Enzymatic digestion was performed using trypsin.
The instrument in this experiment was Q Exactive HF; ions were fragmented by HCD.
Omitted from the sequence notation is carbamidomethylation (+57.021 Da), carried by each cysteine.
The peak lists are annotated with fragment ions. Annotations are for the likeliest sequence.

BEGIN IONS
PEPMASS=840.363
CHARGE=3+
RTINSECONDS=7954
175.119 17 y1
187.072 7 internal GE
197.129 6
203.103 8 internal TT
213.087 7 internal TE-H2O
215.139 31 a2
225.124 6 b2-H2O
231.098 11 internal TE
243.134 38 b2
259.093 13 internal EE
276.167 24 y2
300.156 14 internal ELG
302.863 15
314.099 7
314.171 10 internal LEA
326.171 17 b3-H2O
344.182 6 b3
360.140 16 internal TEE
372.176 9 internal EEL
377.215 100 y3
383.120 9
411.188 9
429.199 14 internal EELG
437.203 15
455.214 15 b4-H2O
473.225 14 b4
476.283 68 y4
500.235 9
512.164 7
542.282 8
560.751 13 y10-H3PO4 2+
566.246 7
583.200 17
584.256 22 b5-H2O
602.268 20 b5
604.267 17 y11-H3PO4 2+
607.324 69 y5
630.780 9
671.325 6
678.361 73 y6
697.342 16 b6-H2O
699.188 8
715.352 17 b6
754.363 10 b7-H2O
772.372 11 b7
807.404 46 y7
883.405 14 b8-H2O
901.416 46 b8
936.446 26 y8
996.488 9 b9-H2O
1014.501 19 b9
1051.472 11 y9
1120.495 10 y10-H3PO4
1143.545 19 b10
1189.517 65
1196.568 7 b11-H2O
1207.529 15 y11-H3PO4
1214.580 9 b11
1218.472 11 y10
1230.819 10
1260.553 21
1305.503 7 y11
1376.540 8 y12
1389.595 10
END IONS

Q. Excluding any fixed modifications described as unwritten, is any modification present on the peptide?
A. Reportable modification: yes; phosphorylation on S13.

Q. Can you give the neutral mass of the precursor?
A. Neutral mass: 2518.067 Da; formula: (m/z − 1.00728) × 3.

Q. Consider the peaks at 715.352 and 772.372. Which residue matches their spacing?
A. The interval measures 57.020 and matches glycine (G), residue mass 57.021.

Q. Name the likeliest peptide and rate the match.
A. ELTEELGELEASS[Phospho]DEEAMVTTR
Est. probability: 0.99